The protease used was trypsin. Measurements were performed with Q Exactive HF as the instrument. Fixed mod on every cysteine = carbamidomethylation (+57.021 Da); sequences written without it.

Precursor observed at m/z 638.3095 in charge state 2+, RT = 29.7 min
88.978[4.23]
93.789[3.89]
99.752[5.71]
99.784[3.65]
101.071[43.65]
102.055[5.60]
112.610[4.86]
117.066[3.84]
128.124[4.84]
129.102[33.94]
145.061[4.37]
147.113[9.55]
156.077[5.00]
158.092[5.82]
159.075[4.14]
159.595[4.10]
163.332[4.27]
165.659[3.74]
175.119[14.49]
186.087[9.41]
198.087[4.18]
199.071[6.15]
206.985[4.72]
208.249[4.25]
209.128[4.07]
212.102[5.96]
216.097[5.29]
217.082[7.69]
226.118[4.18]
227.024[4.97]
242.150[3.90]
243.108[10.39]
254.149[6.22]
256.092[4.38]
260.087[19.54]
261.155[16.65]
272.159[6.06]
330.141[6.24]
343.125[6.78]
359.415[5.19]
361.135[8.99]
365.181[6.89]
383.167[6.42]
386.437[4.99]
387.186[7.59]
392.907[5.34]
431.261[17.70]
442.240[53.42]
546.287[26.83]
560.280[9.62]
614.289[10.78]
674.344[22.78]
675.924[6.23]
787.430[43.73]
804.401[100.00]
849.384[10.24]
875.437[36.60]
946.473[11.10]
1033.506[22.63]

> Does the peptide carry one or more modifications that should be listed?
None.

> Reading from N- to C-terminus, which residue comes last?
Lysine (K).

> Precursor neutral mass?
1274.604 Da [(m/z − 1.00728) × 2].

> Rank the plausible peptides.
1) SGDTQIQDGLNK	0.99

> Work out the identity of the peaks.
787.430,y7
101.071,imm Q
129.102,y1-H2O
546.287,y5
674.344,y6
260.087,b3
431.261,y4
261.155,y2
147.113,y1
361.135,b4
343.125,b4-H2O
145.061,b2
117.066,a2

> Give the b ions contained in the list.
b2, b3 and b4.